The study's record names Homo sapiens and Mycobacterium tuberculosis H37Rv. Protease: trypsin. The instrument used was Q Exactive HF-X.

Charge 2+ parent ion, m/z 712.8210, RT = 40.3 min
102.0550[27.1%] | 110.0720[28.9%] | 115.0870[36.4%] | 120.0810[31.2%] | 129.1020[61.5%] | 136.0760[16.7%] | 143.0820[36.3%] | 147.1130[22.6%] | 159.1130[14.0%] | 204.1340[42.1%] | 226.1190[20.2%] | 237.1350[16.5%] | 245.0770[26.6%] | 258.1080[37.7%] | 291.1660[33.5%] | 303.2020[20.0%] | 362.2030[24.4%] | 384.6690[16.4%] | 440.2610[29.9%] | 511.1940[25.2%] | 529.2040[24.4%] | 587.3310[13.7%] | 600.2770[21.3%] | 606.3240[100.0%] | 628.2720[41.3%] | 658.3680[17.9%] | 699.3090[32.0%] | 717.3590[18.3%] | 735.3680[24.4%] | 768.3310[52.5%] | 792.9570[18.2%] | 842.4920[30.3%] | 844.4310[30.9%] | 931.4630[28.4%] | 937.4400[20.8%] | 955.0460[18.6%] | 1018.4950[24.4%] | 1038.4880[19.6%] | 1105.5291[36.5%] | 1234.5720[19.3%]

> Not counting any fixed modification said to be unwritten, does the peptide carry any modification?
Yes, this peptide carries oxidation on W6.

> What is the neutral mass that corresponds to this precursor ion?
First m/z − 1.00728, then × 2: 1423.627 Da.

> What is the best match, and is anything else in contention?
  AADETW[Oxidation]EPFASGK (90%)

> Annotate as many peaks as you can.
147.1130 = y1+, 204.1340 = y2+, 291.1660 = y3+, 362.2030 = y4+, 606.3240 = y6+, 735.3680 = y7+, 937.4400 = y8+, 1038.4880 = y9+, 143.0820 = b2+, 258.1080 = b3+, 129.1020 = y1-H2O+, 717.3590 = y7-H2O+, 115.0870 = a2+, 102.0550 = imm. E, 120.0810 = imm. F